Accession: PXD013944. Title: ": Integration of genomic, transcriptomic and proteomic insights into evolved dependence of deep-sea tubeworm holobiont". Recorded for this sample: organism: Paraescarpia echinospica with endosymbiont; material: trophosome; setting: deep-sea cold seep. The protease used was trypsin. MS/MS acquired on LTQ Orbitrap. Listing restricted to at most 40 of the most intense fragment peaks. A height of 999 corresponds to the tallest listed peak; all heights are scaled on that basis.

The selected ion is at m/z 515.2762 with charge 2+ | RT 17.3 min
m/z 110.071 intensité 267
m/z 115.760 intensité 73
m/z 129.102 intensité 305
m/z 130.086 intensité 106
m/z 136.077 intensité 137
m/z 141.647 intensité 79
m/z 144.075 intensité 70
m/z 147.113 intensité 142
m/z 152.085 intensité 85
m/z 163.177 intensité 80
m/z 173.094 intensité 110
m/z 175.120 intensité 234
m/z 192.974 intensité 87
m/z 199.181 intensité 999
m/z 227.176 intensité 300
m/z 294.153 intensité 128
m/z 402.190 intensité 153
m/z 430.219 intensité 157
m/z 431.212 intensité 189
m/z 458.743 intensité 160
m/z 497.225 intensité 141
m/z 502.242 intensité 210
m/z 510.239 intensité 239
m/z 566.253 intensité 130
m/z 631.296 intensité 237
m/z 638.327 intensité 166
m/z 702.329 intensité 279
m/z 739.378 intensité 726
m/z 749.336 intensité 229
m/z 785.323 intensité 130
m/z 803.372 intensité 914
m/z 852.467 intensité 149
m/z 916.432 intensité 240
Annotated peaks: y1 at 147.113, y2 at 294.153, y3 at 431.212, y4 at 502.242, y5 at 631.296, y6 at 702.329, y7 at 803.372, y7++ at 402.190, b2 at 227.176, y1-H2O at 129.102, y1-NH3 at 130.086, y6-CH4SO at 638.327, y7-CH4SO at 739.378, a2 at 199.181, internal-TA at 173.094, immonium H at 110.071
Top hit: ILTAEAHM(+15.99)K
Certainty: 99%
Precursor mass error: +5.2 ppm | Explained intensity: 68% | Cleavages seen: 7 of 8